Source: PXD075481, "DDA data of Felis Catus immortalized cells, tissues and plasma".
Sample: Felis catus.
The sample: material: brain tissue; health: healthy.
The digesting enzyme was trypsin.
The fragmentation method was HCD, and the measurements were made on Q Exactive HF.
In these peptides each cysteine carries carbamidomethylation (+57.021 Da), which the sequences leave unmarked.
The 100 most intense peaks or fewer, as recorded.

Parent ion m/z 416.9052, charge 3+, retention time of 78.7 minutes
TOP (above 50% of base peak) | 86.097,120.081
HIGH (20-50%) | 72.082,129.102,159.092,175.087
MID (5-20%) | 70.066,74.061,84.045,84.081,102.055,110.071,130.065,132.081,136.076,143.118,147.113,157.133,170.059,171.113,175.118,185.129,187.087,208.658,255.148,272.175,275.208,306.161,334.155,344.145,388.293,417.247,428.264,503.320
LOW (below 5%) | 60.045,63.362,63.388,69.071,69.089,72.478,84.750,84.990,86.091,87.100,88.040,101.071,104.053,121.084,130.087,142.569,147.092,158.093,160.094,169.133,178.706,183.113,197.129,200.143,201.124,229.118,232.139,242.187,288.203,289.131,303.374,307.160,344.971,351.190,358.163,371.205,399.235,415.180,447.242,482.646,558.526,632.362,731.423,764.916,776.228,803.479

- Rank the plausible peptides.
  FWLAVEDLKK
Probability correct: 0.99

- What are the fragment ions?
  72.082: immonium V, 74.061: y1++, 84.045: immonium E-H2O, 84.081: immonium K-NH3, 86.097: immonium L/I, 87.100: immonium L/I isotope, 88.040: immonium D, 102.055: immonium E, 120.081: immonium F, 121.084: immonium F isotope, 129.102: y1-H2O, 130.087: y1-NH3, 143.118: internal AV-CO, 147.113: y1, 157.133: internal LA-CO, 159.092: immonium W, 160.094: immonium W isotope, 171.113: internal AV, 185.129: internal LA, 201.124: internal VE-CO, 229.118: internal VE, 242.187: internal LK, 275.208: y2, 306.161: a2, 334.155: b2, 344.145: internal VED, 358.163: internal EDL, 388.293: y3, 415.180: internal AVED, 447.242: b3, 503.320: y4, 632.362: y5, 731.423: y6

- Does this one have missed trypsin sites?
  Yes: after K9 (1 in all).